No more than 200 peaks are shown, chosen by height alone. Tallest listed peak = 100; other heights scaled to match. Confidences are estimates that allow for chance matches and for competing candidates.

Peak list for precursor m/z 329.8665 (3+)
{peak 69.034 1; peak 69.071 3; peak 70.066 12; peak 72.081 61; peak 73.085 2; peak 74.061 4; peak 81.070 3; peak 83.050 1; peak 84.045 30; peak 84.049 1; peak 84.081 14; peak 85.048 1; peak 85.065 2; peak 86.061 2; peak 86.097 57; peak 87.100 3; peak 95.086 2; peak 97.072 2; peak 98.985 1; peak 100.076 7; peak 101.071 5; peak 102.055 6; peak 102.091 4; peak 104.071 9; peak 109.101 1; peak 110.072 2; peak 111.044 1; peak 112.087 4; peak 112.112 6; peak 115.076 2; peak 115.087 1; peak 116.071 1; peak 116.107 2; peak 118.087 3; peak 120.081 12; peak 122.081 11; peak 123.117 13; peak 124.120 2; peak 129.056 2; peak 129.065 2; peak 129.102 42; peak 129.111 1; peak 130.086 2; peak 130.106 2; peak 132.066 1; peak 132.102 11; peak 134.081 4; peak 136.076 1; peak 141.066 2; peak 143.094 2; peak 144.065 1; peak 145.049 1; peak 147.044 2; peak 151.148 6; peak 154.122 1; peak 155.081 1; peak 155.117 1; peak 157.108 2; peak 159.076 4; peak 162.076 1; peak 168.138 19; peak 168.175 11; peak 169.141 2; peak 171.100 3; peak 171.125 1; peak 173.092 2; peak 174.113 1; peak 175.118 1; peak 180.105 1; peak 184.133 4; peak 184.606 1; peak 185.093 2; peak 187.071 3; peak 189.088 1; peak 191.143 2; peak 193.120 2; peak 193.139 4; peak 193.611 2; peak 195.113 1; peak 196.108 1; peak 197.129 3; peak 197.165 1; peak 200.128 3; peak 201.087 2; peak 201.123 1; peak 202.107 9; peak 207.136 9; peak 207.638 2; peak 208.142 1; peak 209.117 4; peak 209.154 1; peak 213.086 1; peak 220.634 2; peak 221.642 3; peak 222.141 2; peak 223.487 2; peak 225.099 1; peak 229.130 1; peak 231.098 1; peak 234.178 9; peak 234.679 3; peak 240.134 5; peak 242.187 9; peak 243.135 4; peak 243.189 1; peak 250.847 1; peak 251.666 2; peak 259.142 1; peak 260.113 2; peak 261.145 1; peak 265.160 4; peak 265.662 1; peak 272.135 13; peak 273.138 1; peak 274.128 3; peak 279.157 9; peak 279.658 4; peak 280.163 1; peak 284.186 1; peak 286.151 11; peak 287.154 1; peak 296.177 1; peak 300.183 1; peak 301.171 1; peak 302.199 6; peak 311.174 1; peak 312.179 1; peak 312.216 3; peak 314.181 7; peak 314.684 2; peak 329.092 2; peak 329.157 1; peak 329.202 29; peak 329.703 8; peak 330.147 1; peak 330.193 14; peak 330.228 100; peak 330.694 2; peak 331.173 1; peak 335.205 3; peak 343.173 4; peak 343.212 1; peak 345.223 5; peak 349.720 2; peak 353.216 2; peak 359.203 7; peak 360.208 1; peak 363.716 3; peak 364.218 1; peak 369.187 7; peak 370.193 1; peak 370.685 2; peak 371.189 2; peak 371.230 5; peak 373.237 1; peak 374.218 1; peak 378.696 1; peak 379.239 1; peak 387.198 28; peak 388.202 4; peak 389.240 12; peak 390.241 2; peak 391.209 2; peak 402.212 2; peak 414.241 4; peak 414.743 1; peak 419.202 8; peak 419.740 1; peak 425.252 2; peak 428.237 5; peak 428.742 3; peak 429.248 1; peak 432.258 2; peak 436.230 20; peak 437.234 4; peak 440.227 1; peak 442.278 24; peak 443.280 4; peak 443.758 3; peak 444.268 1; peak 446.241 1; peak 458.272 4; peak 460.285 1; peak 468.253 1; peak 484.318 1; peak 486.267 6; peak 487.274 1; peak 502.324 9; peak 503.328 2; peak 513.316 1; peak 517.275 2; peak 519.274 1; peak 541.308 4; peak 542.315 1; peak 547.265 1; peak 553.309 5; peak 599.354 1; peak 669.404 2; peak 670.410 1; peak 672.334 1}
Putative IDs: {"RETVIKEL": "confident, 99%"}
PTMs: none
Molecular formula: C43H78N12O14
Monoisotopic mass: 986.5760 Da
Precursor mass error: +1.6 ppm
Cleavages seen: 6 of 7
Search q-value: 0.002
Protein: Dynactin subunit 1 (DCTN1, Q14203)
Species: Homo sapiens
Measured neutral mass: 986.578 Da
Peak labels: immonium V 72.08 | immonium V 13C 73.09 | immonium T 74.06 | immonium E-H2O 84.05 | immonium K-NH3 84.08 | immonium E-H2O 13C 85.05 | immonium L/I 86.10 | immonium L/I 13C 87.10 | immonium E 102.06 | immonium R-NH3 112.09 | y1 132.10 | y2-H2O 243.14 | y4 2+ 251.67 | y2 261.15 | b2 286.15 | b2 13C 287.15 | y6-NH3 2+ 343.21 | a3 359.20 | a3 13C 360.21 | b3-H2O 369.19 | b3-H2O 13C 370.19 | y3-H2O 371.23 | b3 387.20 | b3 13C 388.20 | y3 389.24 | y3 13C 390.24 | b7-H2O 2+ 419.74 | a4 458.27 | b4-H2O 468.25 | y4-H2O 484.32 | b4 486.27 | b4 13C 487.27 | y4 502.32 | y4 13C 503.33 | b5 599.35

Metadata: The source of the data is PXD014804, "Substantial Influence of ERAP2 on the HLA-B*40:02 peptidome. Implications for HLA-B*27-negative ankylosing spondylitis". The sample is from Homo sapiens. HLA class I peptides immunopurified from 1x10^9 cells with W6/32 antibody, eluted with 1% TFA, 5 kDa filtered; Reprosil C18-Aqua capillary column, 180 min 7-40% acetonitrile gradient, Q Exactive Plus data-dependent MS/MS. The sample: strain: HMy2.C1R transfected with HLA-B*40:02; material: B lymphoblastoid cells; extract: HLA class I-bound peptides (W6/32 immunoaffinity, acid elution). No digest: the peptides were measured without adding a protease. Dissociation method: HCD.